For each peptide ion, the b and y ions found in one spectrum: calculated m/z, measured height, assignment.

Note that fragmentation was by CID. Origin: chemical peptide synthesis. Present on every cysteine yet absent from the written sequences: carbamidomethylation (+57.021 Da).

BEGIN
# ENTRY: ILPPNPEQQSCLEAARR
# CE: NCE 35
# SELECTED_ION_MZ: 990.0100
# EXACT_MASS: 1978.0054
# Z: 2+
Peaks
473.294,"400" "y4"; 535.324,"500" "b5"; 609.804,"300" "y10++"; 674.325,"300" "y11++";
722.852,"900" "y12++"; 761.419,"200" "b7"; 779.873,"300" "y13++"; 828.400,"400" "y14++";
875.452,"100" "y7"; 876.926,"10000" "y15++"; 902.954,"100" "b16++"; 933.468,"400" "y16++";
962.484,"200" "y8"; 1218.601,"700" "y10"; 1444.696,"200" "y12"; 1506.726,"300" "b13";
1655.792,"200" "y14"; 1804.901,"500" "b16"
END

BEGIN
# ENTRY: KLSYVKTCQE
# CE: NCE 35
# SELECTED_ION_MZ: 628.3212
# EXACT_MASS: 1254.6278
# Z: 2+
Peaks
242.186,"1200" "b2"; 276.119,"700" "y2"; 329.218,"400" "b3"; 436.150,"700" "y3";
464.216,"400" "y7++"; 490.765,"500" "b8++"; 492.282,"1000" "b4"; 537.197,"1600" "y4";
554.795,"1500" "b9++"; 564.274,"800" "y9++"; 591.350,"3799" "b5"; 665.292,"4700" "y5";
719.445,"2100" "b6"; 764.361,"3401" "y6"; 820.493,"600" "b7"; 927.424,"2400" "y7";
980.523,"1500" "b8"; 1014.456,"10000" "y8"; 1108.582,"200" "b9"; 1127.540,"5400" "y9"
END

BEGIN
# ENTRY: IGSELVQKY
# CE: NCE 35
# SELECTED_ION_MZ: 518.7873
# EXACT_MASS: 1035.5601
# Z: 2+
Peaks
182.081,"2837" "y1"; 258.145,"270" "b3"; 269.155,"270" "y4++"; 310.176,"2568" "y2";
325.697,"405" "y5++"; 387.187,"270" "b4"; 390.219,"405" "y6++"; 428.250,"10000" "b8++";
433.735,"676" "y7++"; 438.235,"3647" "y3"; 462.245,"2028" "y8++"; 500.271,"7163" "b5";
537.303,"405" "y4"; 599.340,"1621" "b6"; 650.387,"135" "y5"; 727.398,"4055" "b7";
779.430,"270" "y6"; 855.493,"1487" "b8"
END

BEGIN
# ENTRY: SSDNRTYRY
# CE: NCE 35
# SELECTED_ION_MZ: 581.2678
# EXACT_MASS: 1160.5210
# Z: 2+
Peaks
338.182,"200" "y2"; 379.701,"100" "y5++"; 436.722,"10000" "y6++"; 490.731,"1801" "b8++";
494.236,"600" "y7++"; 501.246,"400" "y3"; 537.752,"200" "y8++"; 560.242,"300" "b5";
602.293,"600" "y4"; 661.290,"200" "b6"; 824.353,"300" "b7"
END

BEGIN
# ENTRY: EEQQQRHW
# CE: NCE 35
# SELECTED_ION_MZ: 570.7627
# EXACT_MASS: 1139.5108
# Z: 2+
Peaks
205.097,"1100" "y1"; 342.156,"2000" "y2"; 377.691,"200" "y5++"; 387.151,"600" "b3";
441.720,"3201" "y6++"; 468.718,"10000" "b7++"; 498.257,"3301" "y3"; 506.241,"3101" "y7++";
515.210,"200" "b4"; 626.316,"2500" "y4"; 643.268,"400" "b5"; 754.374,"2200" "y5";
799.369,"2600" "b6"; 882.433,"800" "y6"; 936.428,"3201" "b7"
END

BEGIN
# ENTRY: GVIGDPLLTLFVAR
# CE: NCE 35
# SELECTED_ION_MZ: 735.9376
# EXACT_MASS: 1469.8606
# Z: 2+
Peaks
246.156,"600" "y2"; 270.181,"700" "b3"; 327.203,"300" "b4"; 345.224,"1000" "y3";
410.258,"200" "y7++"; 442.230,"2600" "b5"; 492.293,"2700" "y4"; 515.326,"1200" "y9++";
539.282,"300" "b6"; 572.840,"600" "y10++"; 601.351,"2400" "y11++"; 605.377,"6499" "y5";
652.366,"1700" "b7"; 657.893,"3601" "y12++"; 706.425,"6699" "y6"; 707.427,"5898" "y13++";
765.451,"5200" "b8"; 819.509,"2300" "y7"; 866.498,"4800" "b9"; 932.593,"500" "y8";
979.582,"1400" "b10"; 1029.646,"10000" "y9"; 1126.651,"400" "b11"; 1144.672,"1300" "y10";
1201.694,"2800" "y11"; 1225.719,"700" "b12"; 1296.756,"900" "b13"; 1314.778,"300" "y12"
END

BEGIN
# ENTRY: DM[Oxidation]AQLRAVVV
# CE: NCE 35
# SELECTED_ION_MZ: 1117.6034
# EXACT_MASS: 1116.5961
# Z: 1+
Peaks
543.361,"101" "y5"; 656.445,"202" "y6"; 731.350,"505" "b6"; 784.504,"202" "y7";
802.388,"202" "b7"; 855.541,"505" "y8"; 901.456,"303" "b8"; 1000.524,"1818" "b9";
1002.576,"10000" "y9"
END

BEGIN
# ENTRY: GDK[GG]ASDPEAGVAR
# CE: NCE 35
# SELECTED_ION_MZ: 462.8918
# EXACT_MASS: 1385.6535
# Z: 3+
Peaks
173.056,"500" "b2"; 175.119,"400" "y1"; 237.145,"1600" "y5++"; 243.619,"200" "b4++";
246.156,"2500" "y2"; 345.224,"2800" "y3"; 350.193,"8301" "y7++"; 393.175,"1000" "b7++";
402.246,"10000" "y4"; 407.706,"2100" "y8++"; 415.194,"1300" "b3"; 451.222,"5601" "y9++";
473.283,"6099" "y5"; 486.231,"1300" "b4"; 486.741,"1700" "y10++"; 493.215,"6802" "b9++";
521.725,"1500" "b10++"; 571.260,"3899" "b11++"; 573.263,"1400" "b5"; 602.326,"700" "y6";
606.778,"800" "b12++"; 607.810,"2000" "y11++"; 665.323,"200" "y12++"; 688.290,"4099" "b6";
699.378,"1000" "y7"; 785.342,"100" "b7"; 914.385,"600" "b8"
END

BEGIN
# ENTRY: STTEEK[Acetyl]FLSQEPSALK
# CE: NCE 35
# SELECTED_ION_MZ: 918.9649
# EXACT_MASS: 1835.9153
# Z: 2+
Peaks
331.234,"200" "y3"; 418.266,"300" "y4"; 419.177,"100" "b4"; 515.319,"6699" "y5";
548.220,"300" "b5"; 644.361,"4399" "y6"; 645.359,"700" "y11++"; 709.880,"200" "y12++";
718.325,"1000" "b6"; 772.420,"2900" "y7"; 774.401,"200" "y13++"; 789.370,"200" "b14++";
824.925,"800" "y14++"; 845.912,"200" "b15++"; 859.452,"10000" "y8"; 865.394,"1600" "b7";
875.449,"200" "y15++"; 972.536,"4199" "y9"; 978.478,"3101" "b8"; 1065.510,"1400" "b9";
1119.604,"4500" "y10"; 1193.568,"2100" "b10"; 1289.710,"1500" "y11"; 1322.611,"5898" "b11";
1418.753,"800" "y12"; 1419.664,"400" "b12"; 1506.696,"300" "b13"; 1547.795,"100" "y13";
1577.733,"900" "b14"; 1690.817,"1801" "b15"
END

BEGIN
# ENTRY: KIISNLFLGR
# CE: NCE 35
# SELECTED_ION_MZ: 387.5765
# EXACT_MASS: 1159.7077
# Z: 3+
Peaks
173.116,"700" "y3++"; 175.119,"300" "y1"; 232.140,"3401" "y2"; 246.650,"3401" "y4++";
303.192,"600" "y5++"; 335.218,"3999" "b6++"; 345.224,"10000" "y3"; 355.270,"500" "b3";
360.214,"200" "y6++"; 403.730,"300" "y7++"; 408.753,"6802" "b7++"; 442.302,"100" "b4";
460.272,"100" "y8++"; 465.295,"4700" "b8++"; 492.293,"9502" "y4"; 493.805,"2600" "b9++";
516.814,"200" "y9++"; 556.345,"4299" "b5"; 605.377,"200" "y5"; 669.429,"5498" "b6";
816.498,"800" "b7"
END

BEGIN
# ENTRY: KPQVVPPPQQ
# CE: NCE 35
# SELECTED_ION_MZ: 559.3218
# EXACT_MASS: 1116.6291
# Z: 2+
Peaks
226.155,"900" "b2"; 275.135,"100" "y2"; 325.205,"500" "b6++"; 354.214,"200" "b3";
372.188,"1300" "y3"; 373.732,"300" "b7++"; 422.258,"200" "b8++"; 453.282,"1400" "b4";
469.241,"2000" "y4"; 486.287,"1899" "b9++"; 552.350,"10000" "b5"; 566.293,"6602" "y5";
649.403,"700" "b6"; 665.362,"1100" "y6"; 746.456,"500" "b7"; 764.430,"100" "y7";
843.509,"200" "b8"; 892.489,"200" "y8"; 971.567,"3000" "b9"
END

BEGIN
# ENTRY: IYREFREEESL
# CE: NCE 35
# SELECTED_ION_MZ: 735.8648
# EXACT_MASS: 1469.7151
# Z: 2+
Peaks
433.256,"900" "b3"; 497.759,"900" "b7++"; 562.298,"2300" "b4"; 597.791,"300" "y9++";
626.801,"2600" "b9++"; 670.318,"1100" "b10++"; 679.323,"10000" "y10++"; 709.367,"300" "b5";
762.363,"200" "y6"; 865.468,"200" "b6"; 909.431,"900" "y7"; 1038.474,"700" "y8"
END